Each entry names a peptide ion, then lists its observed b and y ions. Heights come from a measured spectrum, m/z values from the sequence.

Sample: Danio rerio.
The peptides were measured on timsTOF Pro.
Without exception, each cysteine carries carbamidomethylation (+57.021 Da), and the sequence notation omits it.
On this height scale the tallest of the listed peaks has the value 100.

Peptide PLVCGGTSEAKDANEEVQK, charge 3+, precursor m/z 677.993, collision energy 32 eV
901.408,100 (b9)
310.213,99 (b3)
829.870,80 (b16++)
211.144,73 (b2)
861.884,73 (y16++)
781.868,72 (y15++)
608.287,56 (b12++)
470.243,55 (b4)
466.720,53 (y8++)
503.282,53 (y4)
911.418,48 (y17++)
275.171,47 (y2)
746.368,45 (y6)
765.349,45 (b15++)
753.358,42 (y14++)
879.404,41 (b17++)
674.323,39 (y12++)
374.240,37 (y3)
817.405,37 (y7)
967.960,37 (y18++)
632.325,33 (y5)
584.286,31 (b6)
932.432,30 (y8)
530.767,26 (y9++)
643.806,26 (b13++)
527.265,24 (b5)
685.334,22 (b7)
1260.607,22 (y11)
566.286,19 (y10++)
409.206,9 (y7++)
1060.527,9 (y9)

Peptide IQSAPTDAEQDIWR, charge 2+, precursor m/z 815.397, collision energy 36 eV
589.309,100 (y4)
846.410,54 (y6)
497.272,51 (b5)
717.368,49 (y5)
1230.575,49 (y10)
1388.644,42 (y12)
1032.474,39 (y8)
329.182,35 (b3)
242.150,30 (b2)
598.320,29 (b6)
917.448,28 (y7)
784.384,27 (b8)
400.219,13 (b4)
474.282,13 (y3)
713.346,12 (b7)
1301.612,11 (y11)

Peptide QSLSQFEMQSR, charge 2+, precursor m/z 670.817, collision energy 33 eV
797.361,100 (y6)
650.293,80 (y5)
329.182,71 (b3)
1012.452,64 (y8)
521.250,49 (y4)
390.210,48 (y3)
691.341,41 (b6)
416.214,35 (b4)
925.420,29 (y7)
820.384,24 (b7)
262.151,23 (y2)
1212.568,23 (y10)
1125.536,22 (y9)
544.273,20 (b5)
216.098,7 (b2)

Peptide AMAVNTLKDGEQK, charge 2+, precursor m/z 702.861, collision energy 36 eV
704.357,100 (y6)
461.235,43 (y4)
817.441,39 (y7)
373.190,38 (b4)
576.262,37 (y5)
275.171,31 (y2)
1202.638,30 (y11)
1032.532,28 (y9)
274.122,24 (b3)
918.489,24 (y8)
588.281,23 (b6)
944.487,23 (b9)
1130.551,9 (b11)
1131.600,9 (y10)

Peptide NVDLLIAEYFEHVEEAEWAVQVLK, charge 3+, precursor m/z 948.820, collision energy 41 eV
329.146,100 (b3)
260.197,59 (y2)
668.398,45 (b6)
442.230,42 (b4)
907.460,30 (y15++)
1316.171,29 (y22++)
936.954,28 (b16++)
487.324,27 (y4)
1001.476,26 (b17++)
836.914,25 (b14++)
1145.573,25 (y19++)
359.265,25 (y3)
586.392,25 (y5)
739.435,24 (b7)
1053.513,23 (y17++)
522.298,21 (y9++)
1202.115,21 (y20++)
843.509,20 (y7)
972.551,20 (y8)
214.119,18 (b2)
329.218,17 (y6++)
868.477,17 (b8)
722.859,17 (b12++)
988.991,17 (y16++)
1089.031,14 (y18++)
555.314,10 (b5)
833.925,10 (y14++)
1043.588,10 (y9)
657.429,6 (y6)
1301.674,6 (y11)
769.404,5 (y13++)
901.436,5 (b15++)
1094.515,5 (b18++)

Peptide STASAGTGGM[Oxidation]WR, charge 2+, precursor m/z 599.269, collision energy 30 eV
622.277,100 (y5)
780.346,96 (y7)
361.198,51 (y2)
508.234,47 (y3)
347.156,43 (b4)
1009.452,43 (y10)
851.383,41 (y8)